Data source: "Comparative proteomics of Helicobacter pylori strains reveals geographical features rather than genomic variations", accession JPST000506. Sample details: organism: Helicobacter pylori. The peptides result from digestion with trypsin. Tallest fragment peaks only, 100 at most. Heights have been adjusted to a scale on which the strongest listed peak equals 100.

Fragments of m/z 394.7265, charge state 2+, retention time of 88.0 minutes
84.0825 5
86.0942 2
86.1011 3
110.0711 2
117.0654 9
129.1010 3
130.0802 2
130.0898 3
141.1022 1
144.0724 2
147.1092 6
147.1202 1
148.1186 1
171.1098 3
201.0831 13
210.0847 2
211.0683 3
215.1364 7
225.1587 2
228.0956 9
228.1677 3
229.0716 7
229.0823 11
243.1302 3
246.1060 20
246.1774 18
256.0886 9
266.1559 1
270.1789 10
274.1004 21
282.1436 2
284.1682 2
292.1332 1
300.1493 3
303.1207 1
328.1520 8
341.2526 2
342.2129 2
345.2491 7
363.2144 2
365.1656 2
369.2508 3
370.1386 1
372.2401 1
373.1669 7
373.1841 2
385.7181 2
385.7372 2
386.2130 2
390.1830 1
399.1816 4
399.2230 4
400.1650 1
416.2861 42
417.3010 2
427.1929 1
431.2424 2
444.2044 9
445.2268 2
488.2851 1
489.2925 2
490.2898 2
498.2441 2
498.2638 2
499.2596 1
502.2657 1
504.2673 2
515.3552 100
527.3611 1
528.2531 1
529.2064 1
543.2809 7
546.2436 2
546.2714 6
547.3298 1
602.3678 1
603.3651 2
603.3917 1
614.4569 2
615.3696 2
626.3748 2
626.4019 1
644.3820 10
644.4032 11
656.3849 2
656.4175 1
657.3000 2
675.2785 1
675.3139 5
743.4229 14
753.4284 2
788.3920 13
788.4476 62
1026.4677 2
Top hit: [Carbamidomethyl]-SEVAVVK 85%
Molecular formula: C34H61N9O12
Monoisotopic mass: 787.4440 Da
Bond coverage: 5 of 6
Residues whose order the peaks leave open: V6-K7
What each peak is:
a1: 117.0654
y1-18: 129.1010
a2: 246.1060
y2: 246.1774
b2-18: 256.0886
int(VAV): 270.1789
b2: 274.1004
y3: 345.2491
int(VAVV): 369.2508
b3: 373.1669
p-18(2+): 385.7181
p-17(2+): 386.2130
int(EVAV): 399.2230
y4: 416.2861
b4: 444.2044
y5: 515.3552
b5: 543.2809
y6-18: 626.3748
y6: 644.4032
p: 788.4476